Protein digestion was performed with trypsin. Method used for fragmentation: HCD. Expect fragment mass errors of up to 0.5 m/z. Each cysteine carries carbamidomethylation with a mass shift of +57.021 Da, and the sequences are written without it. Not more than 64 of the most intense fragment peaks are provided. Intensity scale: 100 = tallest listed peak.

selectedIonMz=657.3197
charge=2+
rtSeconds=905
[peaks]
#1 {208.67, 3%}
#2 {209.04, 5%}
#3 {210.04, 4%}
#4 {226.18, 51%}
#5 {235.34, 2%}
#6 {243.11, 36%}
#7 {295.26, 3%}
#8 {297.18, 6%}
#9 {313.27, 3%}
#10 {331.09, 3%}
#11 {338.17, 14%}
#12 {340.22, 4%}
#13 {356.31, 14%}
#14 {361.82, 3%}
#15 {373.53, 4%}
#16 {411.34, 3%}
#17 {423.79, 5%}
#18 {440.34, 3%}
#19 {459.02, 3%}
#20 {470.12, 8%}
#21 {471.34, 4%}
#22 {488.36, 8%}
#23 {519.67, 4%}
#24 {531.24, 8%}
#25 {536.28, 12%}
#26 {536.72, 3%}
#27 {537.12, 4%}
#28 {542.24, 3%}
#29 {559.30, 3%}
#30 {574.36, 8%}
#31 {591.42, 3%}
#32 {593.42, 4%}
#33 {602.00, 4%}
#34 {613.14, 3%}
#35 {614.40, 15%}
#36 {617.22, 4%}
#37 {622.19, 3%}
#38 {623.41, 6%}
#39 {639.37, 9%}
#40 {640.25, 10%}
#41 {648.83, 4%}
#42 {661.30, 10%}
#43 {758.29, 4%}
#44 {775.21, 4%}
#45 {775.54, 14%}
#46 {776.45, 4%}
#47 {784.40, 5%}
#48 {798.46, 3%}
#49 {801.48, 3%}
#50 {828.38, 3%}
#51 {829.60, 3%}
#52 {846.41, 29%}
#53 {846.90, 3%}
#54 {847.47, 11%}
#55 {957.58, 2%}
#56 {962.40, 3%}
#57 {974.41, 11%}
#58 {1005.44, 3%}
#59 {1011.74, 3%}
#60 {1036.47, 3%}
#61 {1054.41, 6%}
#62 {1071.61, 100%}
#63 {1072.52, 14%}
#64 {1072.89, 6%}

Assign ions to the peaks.
mz,ion
338.17,y2 +YR
574.36,y4 +HV
661.30,y5 +S
775.54,y6 +N
846.41,y7 +A
974.41,y8 +Q
1071.61,y9 +P
536.28,y9(2+)
243.11,b2 +NQ
340.22,b3 +P
828.38,y7-18
226.18,b2-17
776.45,y6 iso1
1072.52,y9 iso1

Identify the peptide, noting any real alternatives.
- NQPQANSHVYR: 0.99

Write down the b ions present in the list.
b2 and b3.

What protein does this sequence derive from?
Retinoblastoma-like protein 1 (RBL1, P28749), residues 870 to 880.